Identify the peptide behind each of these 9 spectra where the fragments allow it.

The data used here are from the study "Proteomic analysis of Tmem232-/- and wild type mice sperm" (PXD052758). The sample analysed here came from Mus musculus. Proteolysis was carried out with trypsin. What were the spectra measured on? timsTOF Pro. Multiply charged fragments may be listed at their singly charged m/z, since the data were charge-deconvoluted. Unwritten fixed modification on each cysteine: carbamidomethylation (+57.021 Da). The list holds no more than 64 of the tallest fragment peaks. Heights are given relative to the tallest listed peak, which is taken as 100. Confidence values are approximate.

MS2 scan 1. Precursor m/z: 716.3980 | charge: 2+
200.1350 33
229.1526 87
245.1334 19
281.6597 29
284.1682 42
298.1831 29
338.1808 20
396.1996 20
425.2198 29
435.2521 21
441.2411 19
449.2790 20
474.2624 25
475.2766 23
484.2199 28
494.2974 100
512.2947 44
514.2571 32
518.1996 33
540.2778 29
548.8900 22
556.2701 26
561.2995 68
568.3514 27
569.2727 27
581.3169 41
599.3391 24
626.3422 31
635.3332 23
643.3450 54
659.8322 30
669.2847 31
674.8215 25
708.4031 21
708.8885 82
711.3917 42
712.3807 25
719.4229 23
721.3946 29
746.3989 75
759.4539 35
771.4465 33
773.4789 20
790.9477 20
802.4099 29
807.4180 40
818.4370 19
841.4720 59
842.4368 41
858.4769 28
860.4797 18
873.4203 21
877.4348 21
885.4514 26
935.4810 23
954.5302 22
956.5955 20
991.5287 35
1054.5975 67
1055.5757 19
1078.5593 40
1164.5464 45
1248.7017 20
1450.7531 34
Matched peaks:
y2 229.1526
b4 474.2624
b5 561.2995
b7 771.4465
b8 858.4769
y6-H2O 643.3450
b9-NH3 954.5302
b10-H2O 1054.5975
b10-NH3 1055.5757
Call: NVIFSPLSITMPL
ID confidence: 75%
Also possible: something unlisted (25%)

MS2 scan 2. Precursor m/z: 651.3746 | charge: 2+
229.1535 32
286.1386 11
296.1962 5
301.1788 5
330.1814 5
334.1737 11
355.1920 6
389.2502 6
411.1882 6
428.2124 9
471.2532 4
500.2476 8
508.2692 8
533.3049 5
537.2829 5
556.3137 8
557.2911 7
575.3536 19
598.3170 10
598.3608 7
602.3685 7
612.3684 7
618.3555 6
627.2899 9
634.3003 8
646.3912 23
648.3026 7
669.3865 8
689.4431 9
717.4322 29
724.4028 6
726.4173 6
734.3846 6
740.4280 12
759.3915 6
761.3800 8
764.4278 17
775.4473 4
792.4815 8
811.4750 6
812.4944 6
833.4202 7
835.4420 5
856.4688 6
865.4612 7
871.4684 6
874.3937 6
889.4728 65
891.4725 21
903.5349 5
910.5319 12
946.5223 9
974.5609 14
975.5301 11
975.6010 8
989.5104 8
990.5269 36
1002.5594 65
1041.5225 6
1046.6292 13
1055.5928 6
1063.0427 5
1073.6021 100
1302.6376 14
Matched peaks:
y2 229.1535
y10 989.5104
b5 575.3536
b6 646.3912
b7 717.4322
b9 889.4728
b10 1002.5594
b11 1073.6021
b3-NH3 296.1962
b9-H2O 871.4684
b11-H2O 1055.5928
a10 974.5609
internal GDL 286.1386
internal AYV 334.1737
Call: KLAYVAAGDLAPI
ID confidence: 99%
Also possible: n/a
PTMs: none
Matched intensity: 49%
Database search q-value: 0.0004
From protein: Ubiquitin-like modifier-activating enzyme 1 (Uba1, Q02053)
Cleavage: one end was not made by the enzyme

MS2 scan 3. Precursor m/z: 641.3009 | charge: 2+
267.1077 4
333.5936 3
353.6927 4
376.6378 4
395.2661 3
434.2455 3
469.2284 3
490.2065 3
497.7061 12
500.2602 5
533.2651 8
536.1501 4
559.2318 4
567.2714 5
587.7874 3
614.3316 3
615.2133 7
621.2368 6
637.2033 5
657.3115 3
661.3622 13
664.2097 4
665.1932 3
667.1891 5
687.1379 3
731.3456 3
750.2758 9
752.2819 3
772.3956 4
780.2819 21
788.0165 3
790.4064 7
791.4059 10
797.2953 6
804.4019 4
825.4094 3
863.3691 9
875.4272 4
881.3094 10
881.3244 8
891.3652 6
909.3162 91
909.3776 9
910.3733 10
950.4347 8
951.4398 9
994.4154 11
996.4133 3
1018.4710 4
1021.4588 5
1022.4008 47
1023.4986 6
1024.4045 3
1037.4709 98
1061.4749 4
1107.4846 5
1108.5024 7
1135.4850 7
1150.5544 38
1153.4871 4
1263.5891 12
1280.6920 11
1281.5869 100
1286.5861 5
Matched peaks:
y5 661.3622
y6 790.4064
y7 950.4347
y8 1037.4709
y9 1150.5544
b5 621.2368
b7 909.3162
b8 1022.4008
b9 1135.4850
y6-H2O 772.3956
y9-NH3^2 567.2714
a7 881.3244
a9 1107.4846
prec 1281.5869
internal EH 267.1077
y7 M+1 951.4398
Call: MLSCEHELLK with a sodium ion in place of a proton (+21.982 Da) (unlocalised)
ID confidence: 90%
Also possible: n/a
From protein: Cysteine-rich secretory protein 1 (Crisp1, Q03401)

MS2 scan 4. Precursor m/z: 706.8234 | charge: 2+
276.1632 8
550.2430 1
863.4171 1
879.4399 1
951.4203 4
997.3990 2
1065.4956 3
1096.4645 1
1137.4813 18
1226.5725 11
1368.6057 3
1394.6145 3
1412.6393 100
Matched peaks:
y2 276.1632
y10 1226.5725
b5 550.2430
b10 1137.4813
y8-NH3 997.3990
y9-NH3 1096.4645
prec 1412.6393
Call: ADIVENQVMDTR with a sodium ion in place of a proton (+21.982 Da) (unlocalised)
ID confidence: 40%
Also possible: something unlisted (60%)

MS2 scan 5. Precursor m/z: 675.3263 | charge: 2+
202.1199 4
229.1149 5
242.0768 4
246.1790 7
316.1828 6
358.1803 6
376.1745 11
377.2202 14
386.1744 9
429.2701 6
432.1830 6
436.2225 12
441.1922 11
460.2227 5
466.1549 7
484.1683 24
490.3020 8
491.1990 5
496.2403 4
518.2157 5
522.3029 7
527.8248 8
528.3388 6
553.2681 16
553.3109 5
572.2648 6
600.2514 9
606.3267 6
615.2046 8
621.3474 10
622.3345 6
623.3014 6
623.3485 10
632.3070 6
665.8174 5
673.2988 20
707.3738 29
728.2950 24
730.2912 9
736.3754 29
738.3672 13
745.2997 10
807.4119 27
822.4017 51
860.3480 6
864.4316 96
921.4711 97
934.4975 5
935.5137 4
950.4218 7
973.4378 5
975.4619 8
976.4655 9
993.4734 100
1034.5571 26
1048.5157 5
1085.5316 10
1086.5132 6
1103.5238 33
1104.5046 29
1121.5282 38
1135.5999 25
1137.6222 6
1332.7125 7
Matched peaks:
y2 246.1790
y3 377.2202
y4 490.3020
y5 621.3474
y6 736.3754
y7 807.4119
y8 864.4316
y9 993.4734
y10 1121.5282
b2 229.1149
b8 860.3480
b9 973.4378
y9-H2O 975.4619
y9-NH3 976.4655
y10-H2O 1103.5238
y10-NH3 1104.5046
internal MLM 376.1745
internal DMLM 491.1990
Call: DIQEGADMLMVK
ID confidence: 99%
Also possible: n/a
PTMs: none
Matched intensity: 44%
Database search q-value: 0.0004
From protein: Delta-aminolevulinic acid dehydratase (Alad, P10518)

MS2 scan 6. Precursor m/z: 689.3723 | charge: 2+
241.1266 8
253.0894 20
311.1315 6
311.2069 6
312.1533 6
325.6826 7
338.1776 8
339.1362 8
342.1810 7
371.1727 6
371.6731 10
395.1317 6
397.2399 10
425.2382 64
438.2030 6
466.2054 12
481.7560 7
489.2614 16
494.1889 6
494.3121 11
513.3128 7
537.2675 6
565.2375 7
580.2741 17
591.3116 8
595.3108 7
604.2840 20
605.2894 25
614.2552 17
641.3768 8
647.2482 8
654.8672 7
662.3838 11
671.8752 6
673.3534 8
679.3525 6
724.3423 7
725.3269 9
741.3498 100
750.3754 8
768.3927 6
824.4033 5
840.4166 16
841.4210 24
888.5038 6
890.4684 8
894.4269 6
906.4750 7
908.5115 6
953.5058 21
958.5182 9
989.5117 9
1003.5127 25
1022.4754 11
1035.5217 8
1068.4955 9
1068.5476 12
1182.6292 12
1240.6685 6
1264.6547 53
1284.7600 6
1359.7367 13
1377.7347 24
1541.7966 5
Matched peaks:
y4 489.2614
y5 604.2840
y6 741.3498
y6^2 371.1727
y7 840.4166
y8 953.5058
y9 1068.5476
y10^2 591.3116
b4 425.2382
b9 1003.5127
a4 397.2399
prec 1377.7347
internal VHDN 466.2054
Call: (+26)-IGIDLVHDNVEK
ID confidence: 70%
Also possible: something unlisted (30%)

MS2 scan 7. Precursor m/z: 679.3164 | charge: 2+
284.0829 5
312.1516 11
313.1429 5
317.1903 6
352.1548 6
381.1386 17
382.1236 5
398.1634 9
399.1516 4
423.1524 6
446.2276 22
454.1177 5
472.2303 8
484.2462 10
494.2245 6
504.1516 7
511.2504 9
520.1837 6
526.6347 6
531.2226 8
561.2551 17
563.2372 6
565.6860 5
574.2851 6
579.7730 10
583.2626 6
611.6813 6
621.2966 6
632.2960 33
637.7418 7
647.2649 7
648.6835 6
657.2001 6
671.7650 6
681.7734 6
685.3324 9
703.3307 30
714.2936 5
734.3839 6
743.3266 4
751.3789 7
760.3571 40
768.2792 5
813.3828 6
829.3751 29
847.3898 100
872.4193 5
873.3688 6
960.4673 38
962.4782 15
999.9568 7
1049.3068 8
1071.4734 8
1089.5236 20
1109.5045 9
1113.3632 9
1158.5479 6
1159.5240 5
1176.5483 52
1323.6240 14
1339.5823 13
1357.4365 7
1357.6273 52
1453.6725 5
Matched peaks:
y3 317.1903
y4 446.2276
y5 561.2551
y6 632.2960
y7 703.3307
y8 760.3571
y9 847.3898
y10 960.4673
y11 1089.5236
y12 1158.5479
y12^2 579.7730
b4 398.1634
b5 511.2504
y7-H2O 685.3324
y8-NH3 743.3266
y9-H2O 829.3751
y10-NH3^2 472.2303
b4-NH3 381.1386
b5-NH3 494.2245
prec 1357.6273
internal S(-h2o)EL 312.1516
Call: AQS(-h2o)ELSGAADEAAR
ID confidence: 40%
Also possible: something unlisted (60%)

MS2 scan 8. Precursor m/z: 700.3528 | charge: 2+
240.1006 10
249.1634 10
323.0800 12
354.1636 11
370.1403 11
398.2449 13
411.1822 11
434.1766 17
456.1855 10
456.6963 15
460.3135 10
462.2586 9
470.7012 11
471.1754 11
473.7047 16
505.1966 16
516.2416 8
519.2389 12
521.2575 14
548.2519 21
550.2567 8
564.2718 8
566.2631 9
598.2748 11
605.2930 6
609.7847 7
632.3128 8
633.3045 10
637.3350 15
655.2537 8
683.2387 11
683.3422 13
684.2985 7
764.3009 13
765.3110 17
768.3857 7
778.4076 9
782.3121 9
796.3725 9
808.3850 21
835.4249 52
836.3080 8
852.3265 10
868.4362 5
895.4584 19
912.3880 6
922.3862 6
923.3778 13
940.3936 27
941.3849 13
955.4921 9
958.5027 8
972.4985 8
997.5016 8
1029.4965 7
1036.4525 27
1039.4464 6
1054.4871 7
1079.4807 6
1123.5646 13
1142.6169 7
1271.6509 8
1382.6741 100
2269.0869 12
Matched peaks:
y4 460.3135
y7 778.4076
y8 835.4249
y9 972.4985
y10 1029.4965
y11 1142.6169
y12 1271.6509
b7 782.3121
b9 940.3936
b9^2 470.7012
b2-H2O 240.1006
b3-NH3 354.1636
b4-NH3 411.1822
b5-NH3 548.2519
b7-H2O 764.3009
b7-NH3 765.3110
b8-NH3 852.3265
b9-H2O 922.3862
b9-NH3 923.3778
b10-NH3 1036.4525
Call: QELGHGCSALVTK
ID confidence: 99%
Also possible: n/a
PTMs: only the fixed ones
Matched intensity: 34%
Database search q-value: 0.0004
From protein: Talin-1 (Tln1, P26039)
Cleavage: one end was not made by the enzyme

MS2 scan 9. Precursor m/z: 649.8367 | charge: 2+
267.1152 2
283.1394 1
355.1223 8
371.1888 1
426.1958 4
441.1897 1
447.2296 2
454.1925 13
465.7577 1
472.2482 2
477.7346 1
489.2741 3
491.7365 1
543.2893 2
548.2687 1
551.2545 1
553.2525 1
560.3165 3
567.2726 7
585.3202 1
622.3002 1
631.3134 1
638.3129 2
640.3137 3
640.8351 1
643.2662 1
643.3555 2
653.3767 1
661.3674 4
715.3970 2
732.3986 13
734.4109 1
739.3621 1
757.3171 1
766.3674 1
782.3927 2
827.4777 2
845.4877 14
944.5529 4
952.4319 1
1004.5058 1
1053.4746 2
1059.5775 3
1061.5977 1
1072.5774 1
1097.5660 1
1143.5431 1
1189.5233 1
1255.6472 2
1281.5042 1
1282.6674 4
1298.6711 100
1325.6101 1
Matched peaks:
y4 489.2741
y5 560.3165
y6 661.3674
y7 732.3986
y8 845.4877
y9 944.5529
y10 1059.5775
b3 355.1223
b4 454.1925
b5 567.2726
b6 638.3129
b7 739.3621
y4-NH3 472.2482
y5-NH3 543.2893
y6-H2O 643.3555
y8-H2O 827.4777
a4 426.1958
prec-H2O^2 640.8351
prec 1298.6711
Call: QE(-h2o)DVIATANLSR
ID confidence: 80%
Also possible: QED(-h2o)VIATANLSR (5%)
The fragments leave the site open.